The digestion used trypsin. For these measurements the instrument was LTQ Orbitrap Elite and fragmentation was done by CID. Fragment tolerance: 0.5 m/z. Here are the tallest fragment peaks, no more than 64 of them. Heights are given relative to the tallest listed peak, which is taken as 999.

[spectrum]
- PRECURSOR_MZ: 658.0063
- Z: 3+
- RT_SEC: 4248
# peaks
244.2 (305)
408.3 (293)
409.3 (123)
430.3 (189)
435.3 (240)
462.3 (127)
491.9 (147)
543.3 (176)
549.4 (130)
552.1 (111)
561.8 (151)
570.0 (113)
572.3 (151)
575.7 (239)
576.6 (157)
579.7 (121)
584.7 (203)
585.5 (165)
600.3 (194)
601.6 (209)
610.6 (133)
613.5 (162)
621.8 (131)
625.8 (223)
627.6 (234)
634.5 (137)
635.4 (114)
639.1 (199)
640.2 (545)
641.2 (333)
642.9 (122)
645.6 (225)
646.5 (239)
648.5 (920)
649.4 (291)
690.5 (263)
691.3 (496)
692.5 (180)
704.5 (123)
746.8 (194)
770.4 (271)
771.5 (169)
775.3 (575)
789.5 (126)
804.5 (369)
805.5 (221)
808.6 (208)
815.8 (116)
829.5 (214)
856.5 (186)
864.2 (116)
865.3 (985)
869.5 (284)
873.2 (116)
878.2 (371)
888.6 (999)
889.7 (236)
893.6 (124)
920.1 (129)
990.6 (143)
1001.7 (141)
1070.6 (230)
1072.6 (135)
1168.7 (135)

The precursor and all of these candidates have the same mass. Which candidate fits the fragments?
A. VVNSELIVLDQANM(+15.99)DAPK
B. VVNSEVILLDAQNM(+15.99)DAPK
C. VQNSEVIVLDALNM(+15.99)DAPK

C
Series b and y, matched ions: 3 for A, 3 for B and 12 for C.

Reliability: 99%
Peak identities: 244.2 (y2), 430.3 (y4), 491.9 (b9++), 549.4 (b10++), 691.3 (y6), 692.5 (y6 M+1), 770.4 (b7), 771.5 (b7 M+1), 804.5 (y7), 805.5 (y7 M+1), 829.5 (b15++), 865.3 (b16++), 869.5 (b8), 873.2 (y16++), 990.6 (y9), 1168.7 (b11)